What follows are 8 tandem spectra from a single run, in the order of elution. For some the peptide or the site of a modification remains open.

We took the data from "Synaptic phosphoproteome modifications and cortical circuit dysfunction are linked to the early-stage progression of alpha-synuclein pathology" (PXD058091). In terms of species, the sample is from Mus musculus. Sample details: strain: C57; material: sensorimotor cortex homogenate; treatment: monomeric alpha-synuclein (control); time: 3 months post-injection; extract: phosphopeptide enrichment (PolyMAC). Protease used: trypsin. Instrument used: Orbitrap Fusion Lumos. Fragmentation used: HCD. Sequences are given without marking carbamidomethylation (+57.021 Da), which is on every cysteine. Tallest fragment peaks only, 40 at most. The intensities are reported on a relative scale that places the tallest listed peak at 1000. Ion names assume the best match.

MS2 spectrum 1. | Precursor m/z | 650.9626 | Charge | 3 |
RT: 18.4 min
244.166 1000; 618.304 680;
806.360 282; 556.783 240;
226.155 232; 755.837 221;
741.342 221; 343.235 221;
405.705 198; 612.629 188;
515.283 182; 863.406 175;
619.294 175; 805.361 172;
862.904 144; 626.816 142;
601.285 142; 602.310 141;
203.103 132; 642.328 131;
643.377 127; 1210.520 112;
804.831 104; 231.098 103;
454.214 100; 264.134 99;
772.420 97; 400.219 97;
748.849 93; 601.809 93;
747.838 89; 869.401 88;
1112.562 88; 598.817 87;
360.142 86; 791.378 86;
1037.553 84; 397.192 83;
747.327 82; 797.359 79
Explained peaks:
244.166,y2 +PK
343.235,y3 +V
515.283,y5 +GD
643.377,y6 +K
772.420,y7 +E
1112.562,y10 +PNE
556.783,y10(2+)
601.285,b5
804.831,b14(2+)
226.155,y2-H2O
626.816,y12-H3PO4(2+)
748.849,y14-H3PO4(2+)
806.360,y15-H3PO4(2+)
862.904,y16-H3PO4(2+)
741.342,b7-H3PO4
1210.520,b11-H3PO4
755.837,b14-H3PO4(2+)
618.304,p-H3PO4(3+)
400.219,int KGDV
863.406,y16-H3PO4(2+)+i
Best hit: KLDEDAS(ph)PNEEKGDVPK - 0.99
Formula: C78H128N21O35P
Calculated mass: 1949.8619 Da
Precursor error: +2.1 ppm
Organism: Mus musculus
Measured neutral mass: 1949.866 Da

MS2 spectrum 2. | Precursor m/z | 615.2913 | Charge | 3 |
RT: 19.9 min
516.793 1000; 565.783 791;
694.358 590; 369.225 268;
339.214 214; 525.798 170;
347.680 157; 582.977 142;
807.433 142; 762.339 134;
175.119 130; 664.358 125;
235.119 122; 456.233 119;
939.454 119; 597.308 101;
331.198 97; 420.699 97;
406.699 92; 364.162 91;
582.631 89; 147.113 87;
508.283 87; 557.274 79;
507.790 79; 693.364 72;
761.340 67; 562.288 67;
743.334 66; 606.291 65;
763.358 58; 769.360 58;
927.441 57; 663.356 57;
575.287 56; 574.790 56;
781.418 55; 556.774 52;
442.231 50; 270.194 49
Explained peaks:
147.113,y1 +K
331.198,y3 +PS
597.308,y5 +HE
694.358,y6 +P
347.680,y6(2+)
807.433,y7 +L
442.231,y4-H2O
743.334,b8-H3PO4
420.699,b9-H3PO4(2+)
939.454,b10-H3PO4
575.287,b12-H3PO4(2+)
582.631,p-H3PO4(3+)
364.162,int PHE
Best hit: ANSKSEGS(ph)PVLPHEPSK - 0.70 or ANS(ph)KSEGSPVLPHEPSK - 0.10 or ANSKS(ph)EGSPVLPHEPSK - 0.10
Organism: Mus musculus
Measured neutral mass: 1842.852 Da

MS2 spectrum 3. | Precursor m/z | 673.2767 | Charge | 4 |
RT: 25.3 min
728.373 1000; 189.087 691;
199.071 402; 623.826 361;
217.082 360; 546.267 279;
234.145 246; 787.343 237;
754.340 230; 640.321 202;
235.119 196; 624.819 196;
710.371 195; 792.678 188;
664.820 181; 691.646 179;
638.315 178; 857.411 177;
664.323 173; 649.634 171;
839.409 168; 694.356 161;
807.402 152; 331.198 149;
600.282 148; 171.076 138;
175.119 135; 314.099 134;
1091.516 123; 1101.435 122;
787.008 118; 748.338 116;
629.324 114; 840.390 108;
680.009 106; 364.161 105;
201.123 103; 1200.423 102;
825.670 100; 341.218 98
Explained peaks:
234.145,y2 +SK
728.373,y6
857.411,y7 +E
1091.516,y9 +PH
546.267,y9(2+)
638.315,y11(2+) +PS
649.634,y17(3+)
787.008,y21(3+)
217.082,b2 +DT
710.371,y6-H2O
839.409,y7-H2O
840.390,y7-NH3
199.071,b2-H2O
314.099,b3-H2O
189.087,a2
235.119,int PH
364.161,int PHE
787.343,y21(3+)+i
Best hit: DTDSTGS(ph)PDRDGMPSPHEPPYHSK - 0.65 or DTDSTGSPDRDGMPS(ph)PHEPPYHSK - 0.10 or DTDST(ph)GSPDRDGMPSPHEPPYHSK - 0.05 or DTDS(ph)TGSPDRDGMPSPHEPPYHSK - 0.05
Organism: Mus musculus
Measured neutral mass: 2689.078 Da

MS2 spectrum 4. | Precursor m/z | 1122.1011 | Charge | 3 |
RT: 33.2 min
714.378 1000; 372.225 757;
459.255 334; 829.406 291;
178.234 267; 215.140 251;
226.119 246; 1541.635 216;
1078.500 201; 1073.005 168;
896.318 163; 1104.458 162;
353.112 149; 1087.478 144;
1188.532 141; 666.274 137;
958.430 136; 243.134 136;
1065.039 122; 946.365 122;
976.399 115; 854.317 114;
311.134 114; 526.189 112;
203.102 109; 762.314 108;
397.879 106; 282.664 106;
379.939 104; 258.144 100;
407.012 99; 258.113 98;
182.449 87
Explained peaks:
372.225,y3 +PQK
459.255,y4 +S
714.378,y7 +PSA
829.406,y8 +D
958.430,y9 +E
1087.478,y10 +E
1188.532,y11 +T
243.134,b2 +EL
258.144,y2-NH3
1541.635,b15-H3PO4
215.140,a2
226.119,int QP
Best hit: ELVGDTGS(ph)QEGDNEQPS(ph)GSETEEDPSASPQK - 0.25 or ELVGDTGS(ph)QEGDNEQPSGS(ph)ETEEDPSASPQK - 0.20 or ELVGDT(ph)GSQEGDNEQPS(ph)GSETEEDPSASPQK - 0.15 or ELVGDT(ph)GSQEGDNEQPSGS(ph)ETEEDPSASPQK - 0.15
Measured neutral mass: 3363.281 Da

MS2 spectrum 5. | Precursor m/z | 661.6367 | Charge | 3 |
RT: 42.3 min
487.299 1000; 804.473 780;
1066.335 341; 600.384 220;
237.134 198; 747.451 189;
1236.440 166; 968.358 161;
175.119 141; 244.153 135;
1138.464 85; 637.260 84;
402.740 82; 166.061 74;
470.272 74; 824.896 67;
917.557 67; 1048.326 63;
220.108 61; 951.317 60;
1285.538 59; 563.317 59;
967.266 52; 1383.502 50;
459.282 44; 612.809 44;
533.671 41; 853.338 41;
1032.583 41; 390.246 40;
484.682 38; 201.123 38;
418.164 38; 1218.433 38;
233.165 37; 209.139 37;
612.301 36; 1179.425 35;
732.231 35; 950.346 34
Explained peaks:
175.119,y1 +R
390.246,y3 +SK
487.299,y4 +P
244.153,y4(2+)
600.384,y5 +I
747.451,y6 +F
804.473,y7 +G
402.740,y7(2+)
917.557,y8 +I
459.282,y8(2+)
1032.583,y9 +D
237.134,b2 +VH
951.317,b8
1066.335,b9 +D
533.671,b9(2+)
1179.425,b10 +I
1236.440,b11 +G
1383.502,b12 +F
470.272,y4-NH3
824.896,y15-H3PO4(2+)
637.260,b6-H3PO4
853.338,b8-H3PO4
968.358,b9-H3PO4
1048.326,b9-H2O
484.682,b9-H3PO4(2+)
1138.464,b11-H3PO4
1218.433,b11-H2O
1285.538,b12-H3PO4
209.139,a2
Best hit: VHS(ph)DSETDDIGFIPSKR - 0.50 or VHSDS(ph)ETDDIGFIPSKR - 0.45 or VHSDSET(ph)DDIGFIPSKR - 0.05
Organism: Mus musculus
Measured neutral mass: 1981.888 Da

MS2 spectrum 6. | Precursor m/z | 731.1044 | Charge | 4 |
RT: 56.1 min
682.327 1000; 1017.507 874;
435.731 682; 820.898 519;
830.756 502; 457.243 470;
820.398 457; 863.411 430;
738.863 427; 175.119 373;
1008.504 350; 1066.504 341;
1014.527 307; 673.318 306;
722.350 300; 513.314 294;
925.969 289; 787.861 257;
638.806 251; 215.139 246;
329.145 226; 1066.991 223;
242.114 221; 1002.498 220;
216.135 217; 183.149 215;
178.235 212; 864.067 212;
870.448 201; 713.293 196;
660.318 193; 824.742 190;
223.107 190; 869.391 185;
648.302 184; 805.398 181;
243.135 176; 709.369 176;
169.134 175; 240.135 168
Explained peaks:
175.119,y1 +R
870.448,y7
435.731,y7(2+)
787.861,y13(2+)
869.391,y14(2+) +Y
1066.504,y18(2+)
863.411,y23(3+)
638.806,y11-H3PO4(2+)
682.327,y12-H3PO4(2+)
738.863,y13-H3PO4(2+)
820.398,y14-H3PO4(2+)
1017.507,y18-H3PO4(2+)
216.135,int SK
242.114,int PGS
329.145,int PGSS
457.243,int PGSSK
820.898,y14-H3PO4(2+)+i
Best hit: GLYPGSSKPSPIYISSYSS(ph)PAREQNR - 0.40 or GLYPGSSKPSPIYISS(ph)YSSPAREQNR - 0.30 or GLYPGSSKPSPIYISSYS(ph)SPAREQNR - 0.15
Organism: Mus musculus
Measured neutral mass: 2920.388 Da

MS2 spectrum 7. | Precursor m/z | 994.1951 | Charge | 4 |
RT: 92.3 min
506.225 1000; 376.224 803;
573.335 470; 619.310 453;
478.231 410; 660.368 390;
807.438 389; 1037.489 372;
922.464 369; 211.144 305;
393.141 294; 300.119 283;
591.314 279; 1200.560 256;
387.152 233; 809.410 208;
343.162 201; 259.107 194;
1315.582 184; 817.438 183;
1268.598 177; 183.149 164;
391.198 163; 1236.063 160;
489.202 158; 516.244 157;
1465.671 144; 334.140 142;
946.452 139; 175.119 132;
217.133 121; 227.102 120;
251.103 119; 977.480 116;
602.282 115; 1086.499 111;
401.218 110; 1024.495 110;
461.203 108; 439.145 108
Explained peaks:
175.119,y1 +R
573.335,y5
660.368,y6 +S
807.438,y7 +F
922.464,y8 +D
1037.489,y9 +D
1200.560,y10 +Y
1315.582,y11 +D
334.140,b3 +EFG
946.452,b9
1236.063,y23-H3PO4(2+)
1465.671,y27-H3PO4(2+)
259.107,b2-H2O
516.244,b5-H2O
300.119,int PSD
387.152,int SPSD
Best hit: EFGISPSDIPFSQGGGSRPDLS(ph)PSYDYDDFSPSITR - 0.60 or EFGISPSDIPFSQGGGS(ph)RPDLSPSYDYDDFSPSITR - 0.15 or EFGISPSDIPFSQGGGSRPDLSPS(ph)YDYDDFSPSITR - 0.10
Organism: Mus musculus
Measured neutral mass: 3972.751 Da

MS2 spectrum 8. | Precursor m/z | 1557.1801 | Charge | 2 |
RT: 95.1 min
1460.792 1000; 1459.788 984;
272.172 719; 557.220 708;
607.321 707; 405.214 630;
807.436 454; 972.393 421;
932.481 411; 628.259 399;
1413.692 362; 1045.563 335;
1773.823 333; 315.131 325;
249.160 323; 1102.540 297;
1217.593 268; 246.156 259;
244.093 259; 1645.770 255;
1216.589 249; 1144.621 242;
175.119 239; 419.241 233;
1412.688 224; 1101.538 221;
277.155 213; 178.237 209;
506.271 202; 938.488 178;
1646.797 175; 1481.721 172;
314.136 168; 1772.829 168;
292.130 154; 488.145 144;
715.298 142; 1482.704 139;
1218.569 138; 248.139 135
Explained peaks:
175.119,y1 +R
272.172,y2 +P
419.241,y3 +F
506.271,y4 +S
607.321,y5 +T
807.436,y7 +SI
1101.538,y9 +YM
1412.688,y12 +PVD
314.136,b3 +(ac)-AAE
557.220,b5 +NE
628.259,b6 +A
972.393,b9 +SQE
1481.721,y13-H3PO4
1772.829,y16-H3PO4
244.093,int EN
292.130,int GAY
315.131,int AEN
405.214,int LGAY
1102.540,y9+i
1413.692,y12+i
1773.823,y16-H3PO4+i
Best hit: (ac)-AAENEASQESALGAYS(ph)PVDYMSITSFPR - 0.98
Formula: C131H198N33O51PS
Calculated mass: 3112.3373 Da
Precursor error: +2.7 ppm
Organism: Mus musculus
Measured neutral mass: 3112.346 Da